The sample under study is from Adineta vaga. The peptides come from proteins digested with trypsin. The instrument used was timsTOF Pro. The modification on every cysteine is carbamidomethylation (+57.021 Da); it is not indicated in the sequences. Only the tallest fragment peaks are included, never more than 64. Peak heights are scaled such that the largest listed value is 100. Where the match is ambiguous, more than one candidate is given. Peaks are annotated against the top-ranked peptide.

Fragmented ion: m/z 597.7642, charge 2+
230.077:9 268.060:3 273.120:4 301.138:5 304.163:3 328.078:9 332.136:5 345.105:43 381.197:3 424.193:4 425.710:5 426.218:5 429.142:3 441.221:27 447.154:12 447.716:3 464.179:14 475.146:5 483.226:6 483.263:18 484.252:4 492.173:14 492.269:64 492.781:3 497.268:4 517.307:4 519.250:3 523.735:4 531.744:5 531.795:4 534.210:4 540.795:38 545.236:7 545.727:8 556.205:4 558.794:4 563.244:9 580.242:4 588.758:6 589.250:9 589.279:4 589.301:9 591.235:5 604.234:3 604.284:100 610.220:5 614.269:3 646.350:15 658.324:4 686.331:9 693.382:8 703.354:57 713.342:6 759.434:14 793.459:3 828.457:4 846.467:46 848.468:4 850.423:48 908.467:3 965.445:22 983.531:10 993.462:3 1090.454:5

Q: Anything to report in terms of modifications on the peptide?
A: None to report.

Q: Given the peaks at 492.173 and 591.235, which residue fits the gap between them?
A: Spacing 99.062 -> valine (V), residue mass 99.068.

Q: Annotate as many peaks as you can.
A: 304.163 (y2 +ER), 441.221 (y3 +H), 604.284 (y4 +Y), 703.354 (y5 +V), 850.423 (y6 +F), 425.710 (y6++), 965.445 (y7 +D), 483.226 (y7++), 230.077 (b2 +DN), 345.105 (b3 +D), 492.173 (b4 +F), 591.235 (b5 +V), 424.193 (y3-NH3), 686.331 (y5-NH3), 531.744 (y8-NH3++), 328.078 (b3-NH3), 475.146 (b4-NH3), 464.179 (a4), 563.244 (a5), 588.758 (p-H2O++), 589.250 (p-NH3++)

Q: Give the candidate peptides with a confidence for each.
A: DNDFVYHER (very strong)

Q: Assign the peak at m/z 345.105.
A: The ion b3 accounts for m/z 345.105: the first 3 residues (DND), charge 1+.

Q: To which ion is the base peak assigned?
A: The peak at m/z 604.284 is assigned to y4, which represents the last 4 residues (YHER), charge 1+.

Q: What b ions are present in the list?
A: b2, b3, b4 and b5.